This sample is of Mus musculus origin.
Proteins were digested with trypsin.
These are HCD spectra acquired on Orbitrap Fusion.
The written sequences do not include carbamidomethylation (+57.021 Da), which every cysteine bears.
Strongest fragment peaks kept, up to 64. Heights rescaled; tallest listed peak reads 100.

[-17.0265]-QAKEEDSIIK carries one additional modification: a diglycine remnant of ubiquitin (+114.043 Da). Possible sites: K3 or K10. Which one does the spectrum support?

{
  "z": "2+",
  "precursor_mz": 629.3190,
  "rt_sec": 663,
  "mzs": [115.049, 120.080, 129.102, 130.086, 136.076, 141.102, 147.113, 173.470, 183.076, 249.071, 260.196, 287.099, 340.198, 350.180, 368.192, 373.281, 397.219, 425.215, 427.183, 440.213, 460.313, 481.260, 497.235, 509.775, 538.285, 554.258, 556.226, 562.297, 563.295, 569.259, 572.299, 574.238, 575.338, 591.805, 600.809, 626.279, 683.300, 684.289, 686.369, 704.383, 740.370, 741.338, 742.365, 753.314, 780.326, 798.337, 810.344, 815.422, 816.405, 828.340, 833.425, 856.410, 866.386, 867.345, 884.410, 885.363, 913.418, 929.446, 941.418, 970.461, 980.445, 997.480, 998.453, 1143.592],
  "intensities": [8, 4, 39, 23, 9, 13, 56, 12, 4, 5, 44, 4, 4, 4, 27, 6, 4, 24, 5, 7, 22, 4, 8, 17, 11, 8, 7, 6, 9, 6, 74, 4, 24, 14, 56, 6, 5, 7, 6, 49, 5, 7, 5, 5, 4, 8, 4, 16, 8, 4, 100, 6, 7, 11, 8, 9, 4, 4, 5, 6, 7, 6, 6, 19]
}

The site is K3, and the peptide is written [-17.0265]-QAK[+114.0429]EEDSIIK. y(1) at 147.113, y(6) at 704.383 and y(7) at 833.425 can be explained by K3 but not by K10.

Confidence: very strong
What each peak is:
129.102  y(1)-H2O
130.086  y(1)-NH3
147.113  y(1)
183.076  b(2)
260.196  y(2)
373.281  y(3)
397.219  a(3)
425.215  b(3)
460.313  y(4)
538.285  y(8)++
554.258  b(4)
575.338  y(5)
683.300  b(5)
686.369  y(6)-H2O
704.383  y(6)
815.422  y(7)-H2O
816.405  y(7)-NH3
833.425  y(7)
867.345  b(7)-H2O
885.363  b(7)